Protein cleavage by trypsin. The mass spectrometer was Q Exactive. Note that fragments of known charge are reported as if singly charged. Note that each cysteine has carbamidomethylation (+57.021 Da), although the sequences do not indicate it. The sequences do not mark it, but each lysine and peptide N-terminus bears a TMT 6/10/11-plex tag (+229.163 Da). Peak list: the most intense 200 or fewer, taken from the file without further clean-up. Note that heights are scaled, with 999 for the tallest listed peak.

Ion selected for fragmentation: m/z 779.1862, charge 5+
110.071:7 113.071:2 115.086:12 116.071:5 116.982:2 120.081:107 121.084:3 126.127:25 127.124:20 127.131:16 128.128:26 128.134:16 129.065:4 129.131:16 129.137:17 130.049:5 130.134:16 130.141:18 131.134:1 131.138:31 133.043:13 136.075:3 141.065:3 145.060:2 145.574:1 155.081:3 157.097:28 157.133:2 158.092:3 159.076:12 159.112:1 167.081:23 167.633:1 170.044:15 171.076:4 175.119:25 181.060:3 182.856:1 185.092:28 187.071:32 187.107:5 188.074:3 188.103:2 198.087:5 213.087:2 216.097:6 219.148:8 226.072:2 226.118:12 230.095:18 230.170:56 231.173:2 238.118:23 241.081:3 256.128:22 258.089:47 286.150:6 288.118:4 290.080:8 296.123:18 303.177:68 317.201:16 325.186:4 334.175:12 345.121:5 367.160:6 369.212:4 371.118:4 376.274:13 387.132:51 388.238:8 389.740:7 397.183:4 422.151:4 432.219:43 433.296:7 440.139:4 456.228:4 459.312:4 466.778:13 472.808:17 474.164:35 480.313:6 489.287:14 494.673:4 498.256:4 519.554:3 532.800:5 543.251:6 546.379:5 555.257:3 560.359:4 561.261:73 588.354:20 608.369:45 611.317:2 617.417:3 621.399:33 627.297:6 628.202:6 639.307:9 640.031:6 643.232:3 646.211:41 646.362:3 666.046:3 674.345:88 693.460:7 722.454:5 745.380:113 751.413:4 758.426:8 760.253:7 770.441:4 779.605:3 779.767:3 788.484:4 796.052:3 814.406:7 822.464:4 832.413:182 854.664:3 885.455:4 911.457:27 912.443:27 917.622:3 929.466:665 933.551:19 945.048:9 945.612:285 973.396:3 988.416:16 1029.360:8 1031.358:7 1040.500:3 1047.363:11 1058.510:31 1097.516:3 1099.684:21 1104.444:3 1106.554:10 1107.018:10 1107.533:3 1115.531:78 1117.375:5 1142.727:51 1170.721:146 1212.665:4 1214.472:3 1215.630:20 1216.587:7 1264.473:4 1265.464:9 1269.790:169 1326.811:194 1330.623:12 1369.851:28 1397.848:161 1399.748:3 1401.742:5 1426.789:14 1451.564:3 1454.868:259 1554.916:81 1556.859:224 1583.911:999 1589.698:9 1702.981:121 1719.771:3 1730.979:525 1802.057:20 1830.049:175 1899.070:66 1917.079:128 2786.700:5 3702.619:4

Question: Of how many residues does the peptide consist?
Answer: The peptide has 34 residues.

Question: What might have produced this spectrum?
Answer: SATVKPGAVGAGEFVSPCESGDNTGEPSALEEQR
How sure: confident

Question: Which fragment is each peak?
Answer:
m/z 175.119: y1
m/z 303.177: y2
m/z 432.219: y3
m/z 561.261: y4
m/z 674.345: y5
m/z 745.380: y6
m/z 832.413: y7
m/z 929.466: y8
m/z 1058.510: y9
m/z 1115.531: y10
m/z 1216.587: y11
m/z 1330.623: y12
m/z 1589.698: y15
m/z 988.416: y18^2
m/z 317.201: b1
m/z 388.238: b2
m/z 489.287: b3
m/z 588.354: b4
m/z 945.612: b5
m/z 1099.684: b7
m/z 1170.721: b8
m/z 1269.790: b9
m/z 1326.811: b10
m/z 1397.848: b11
m/z 1454.868: b12
m/z 1583.911: b13
m/z 1730.979: b14
m/z 1830.049: b15
m/z 1917.079: b16
m/z 158.092: y1-NH3
m/z 286.150: y2-NH3
m/z 543.251: y4-H2O
m/z 814.406: y7-H2O
m/z 911.457: y8-H2O
m/z 912.443: y8-NH3
m/z 456.228: y8-H2O^2
m/z 1040.500: y9-H2O
m/z 1097.516: y10-H2O
m/z 1899.070: b16-H2O
m/z 1215.630: b21-NH3^2
m/z 560.359: a4
m/z 917.622: a5
m/z 1142.727: a8
m/z 1369.851: a11
m/z 1702.981: a14
m/z 1802.057: a15
m/z 129.065: int GA
m/z 141.065: int TG-H2O
m/z 145.060: int SG
m/z 155.081: int PG
m/z 157.097: int VG
m/z 159.076: int TG
m/z 159.112: int VS-CO
m/z 167.081: int SP-H2O
m/z 185.092: int SP
m/z 187.071: int GE
m/z 187.107: int VS
m/z 188.103: int NT-CO
m/z 198.087: int NT-H2O
m/z 216.097: int NT
m/z 226.118: int PGA
m/z 230.095: int PC-CO
m/z 238.118: int PSA-H2O
m/z 256.128: int PSA
m/z 258.089: int PC
m/z 288.118: int TGE
m/z 290.080: int CE
m/z 325.186: int PGAV
m/z 334.175: int FVS
m/z 345.121: int SPC
m/z 369.212: int PSAL
m/z 387.132: int PCE
m/z 474.164: int SPCE
m/z 498.256: int PSALE
m/z 627.297: int PSALEE
m/z 646.211: int PCESGD
m/z 120.081: Imm-F
m/z 133.043: Imm-C(cam)
m/z 230.170: whole tag
m/z 126.127: reporter
m/z 127.124: reporter
m/z 127.131: reporter
m/z 128.128: reporter
m/z 128.134: reporter
m/z 129.131: reporter
m/z 129.137: reporter
m/z 130.134: reporter
m/z 130.141: reporter
m/z 131.134: reporter
m/z 131.138: reporter
m/z 121.084: Imm-F M+1
m/z 188.074: int GE M+1
m/z 231.173: whole tag M+1

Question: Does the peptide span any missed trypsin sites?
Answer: It has none.